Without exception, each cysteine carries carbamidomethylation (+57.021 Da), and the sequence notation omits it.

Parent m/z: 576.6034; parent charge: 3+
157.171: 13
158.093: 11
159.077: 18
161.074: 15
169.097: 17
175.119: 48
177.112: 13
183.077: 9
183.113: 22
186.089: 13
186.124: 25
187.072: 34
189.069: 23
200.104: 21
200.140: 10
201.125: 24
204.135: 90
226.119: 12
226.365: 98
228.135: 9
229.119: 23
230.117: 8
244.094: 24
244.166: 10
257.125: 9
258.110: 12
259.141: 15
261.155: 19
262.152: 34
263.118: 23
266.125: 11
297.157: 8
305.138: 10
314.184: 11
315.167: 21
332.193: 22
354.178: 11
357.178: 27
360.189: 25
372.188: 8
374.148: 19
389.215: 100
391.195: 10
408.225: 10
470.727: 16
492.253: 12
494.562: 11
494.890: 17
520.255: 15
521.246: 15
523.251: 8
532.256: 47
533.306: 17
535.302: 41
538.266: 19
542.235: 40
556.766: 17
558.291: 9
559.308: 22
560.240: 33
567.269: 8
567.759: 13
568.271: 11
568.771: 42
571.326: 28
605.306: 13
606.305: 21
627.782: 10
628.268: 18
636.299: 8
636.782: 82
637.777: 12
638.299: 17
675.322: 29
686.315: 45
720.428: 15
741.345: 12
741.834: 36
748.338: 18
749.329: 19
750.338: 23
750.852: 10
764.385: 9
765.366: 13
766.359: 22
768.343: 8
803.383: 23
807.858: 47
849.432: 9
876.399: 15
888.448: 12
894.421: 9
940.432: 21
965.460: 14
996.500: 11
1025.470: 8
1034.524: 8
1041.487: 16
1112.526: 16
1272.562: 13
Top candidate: LN[Deamidated]QVCATHQHFESR
Match confidence: 98%
Calculated mass: 1726.7846 Da
Precursor mass error: +2.2 ppm
Bonds covered: 13 of 13
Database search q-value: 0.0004
Source protein: Unconventional myosin-Ib (MYO1B, O43795)
Location: 479-492
Taxon: Homo sapiens
Observed mass: 1726.788 Da
Residues the ladder does not order: none
Peak assignments:
175.12  y1
262.15  y2
391.20  y3
538.27  y4
675.32  y5
803.38  y6
940.43  y7
470.73  y7++
1041.49  y8
521.25  y8++
1112.53  y9
556.77  y9++
1272.56  y10
636.78  y10++
686.32  y11++
750.34  y12++
807.86  y13++
229.12  b2
357.18  b3
158.09  y1-NH3
520.26  y4-H2O
627.78  y10-H2O++
628.27  y10-NH3++
741.35  y12-H2O++
741.83  y12-NH3++
768.34  b13-H2O++
201.13  a2
542.24  int. QHFE

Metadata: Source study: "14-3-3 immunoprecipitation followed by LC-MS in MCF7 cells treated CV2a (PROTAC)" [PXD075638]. Origin (species): Homo sapiens. Conditions of this sample: strain: MCF7; material: cells; extract: pan-14-3-3 immunoprecipitation. The peptides result from digestion with trypsin. The fragmentation method was HCD, and the measurements were made on Orbitrap Exploris 480.